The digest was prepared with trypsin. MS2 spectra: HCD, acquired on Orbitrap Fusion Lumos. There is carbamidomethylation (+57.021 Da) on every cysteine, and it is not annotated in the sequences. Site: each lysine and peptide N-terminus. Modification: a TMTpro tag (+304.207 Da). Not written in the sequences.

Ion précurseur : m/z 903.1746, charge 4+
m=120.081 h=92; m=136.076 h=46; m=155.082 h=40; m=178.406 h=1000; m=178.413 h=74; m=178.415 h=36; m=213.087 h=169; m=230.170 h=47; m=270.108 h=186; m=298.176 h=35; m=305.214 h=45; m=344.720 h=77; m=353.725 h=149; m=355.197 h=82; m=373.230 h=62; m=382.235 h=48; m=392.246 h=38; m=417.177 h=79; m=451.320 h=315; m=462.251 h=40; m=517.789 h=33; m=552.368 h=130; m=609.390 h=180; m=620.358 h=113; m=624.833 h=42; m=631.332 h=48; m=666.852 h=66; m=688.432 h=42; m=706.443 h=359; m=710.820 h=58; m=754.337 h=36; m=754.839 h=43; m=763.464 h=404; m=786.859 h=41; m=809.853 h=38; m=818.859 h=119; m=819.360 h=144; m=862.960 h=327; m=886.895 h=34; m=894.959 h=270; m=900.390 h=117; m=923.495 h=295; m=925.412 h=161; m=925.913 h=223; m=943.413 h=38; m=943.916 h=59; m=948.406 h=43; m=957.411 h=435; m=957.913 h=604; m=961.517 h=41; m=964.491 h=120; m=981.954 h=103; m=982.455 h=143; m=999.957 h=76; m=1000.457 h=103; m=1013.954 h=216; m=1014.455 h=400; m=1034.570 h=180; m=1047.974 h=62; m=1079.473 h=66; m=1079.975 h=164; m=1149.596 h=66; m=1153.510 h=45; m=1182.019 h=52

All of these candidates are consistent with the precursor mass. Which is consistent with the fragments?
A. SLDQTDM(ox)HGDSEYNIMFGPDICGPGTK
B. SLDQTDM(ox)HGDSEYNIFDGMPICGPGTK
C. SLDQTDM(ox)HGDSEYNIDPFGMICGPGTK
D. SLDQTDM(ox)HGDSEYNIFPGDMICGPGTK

SLDQTDM(ox)HGDSEYNIMFGPDICGPGTK, candidate A.

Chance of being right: 90%
Other possibilities: SLDQTDMH(ox)GDSEYNIMFGPDICGPGTK (5%)
Fragment annotation for the first candidate: 120.08: immonium F; 136.08: immonium Y; 155.08: internal GP; 213.09: internal PD; 270.11: internal GPD; 305.21: tag ion; 344.72: y4-H2O++; 353.73: y4++; 373.23: y5-H2O++; 382.24: y5++; 392.25: b1; 417.18: internal FGPD; 451.32: y1; 462.25: y6++; 552.37: y2; 609.39: y3; 620.36: b3; 624.83: y9++; 688.43: y4-H2O; 706.44: y4; 710.82: b10++; 754.34: b11++; 754.84: b11++ iso1; 763.46: y5; 809.85: b12-H2O++; 818.86: b12++; 819.36: b12++ iso1; 900.39: b13++; 923.50: y6; 948.41: b14-H2O++; 957.41: b14++; 957.91: b14++ iso1; 964.49: b6; 1013.95: b15++; 1014.46: b15++ iso1; 1079.47: b16++; 1079.98: b16++ iso1